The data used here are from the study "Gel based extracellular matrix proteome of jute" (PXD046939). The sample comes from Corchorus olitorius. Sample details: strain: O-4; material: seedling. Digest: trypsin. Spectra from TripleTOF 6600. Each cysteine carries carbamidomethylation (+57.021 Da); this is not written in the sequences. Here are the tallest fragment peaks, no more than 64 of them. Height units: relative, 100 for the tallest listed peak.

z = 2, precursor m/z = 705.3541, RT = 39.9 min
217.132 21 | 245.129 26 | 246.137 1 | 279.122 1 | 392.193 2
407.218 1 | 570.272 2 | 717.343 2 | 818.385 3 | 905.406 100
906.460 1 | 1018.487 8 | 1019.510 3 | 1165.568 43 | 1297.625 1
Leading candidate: IMFLSTFYTMR
Probability: 99%
Molecular formula: C66H100N14O16S2; Monoisotopic mass: 1408.6883 Da; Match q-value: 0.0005; Protein match: DUF642 domain-containing protein (COLO4_23985, A0A1R3IDP8); Residues: 329-339; Observed mass: 1408.694 Da
Identified fragments:
217.132 21 = a2+ | 245.129 26 = b2+ | 246.137 1 = ? | 279.122 1 = ? | 392.193 2 = b3+
407.218 1 = y3+ | 570.272 2 = y4+ | 717.343 2 = y5+ | 818.385 3 = y6+ | 905.406 100 = y7+
906.460 1 = ? | 1018.487 8 = y8+ | 1019.510 3 = ? | 1165.568 43 = y9+ | 1297.625 1 = ?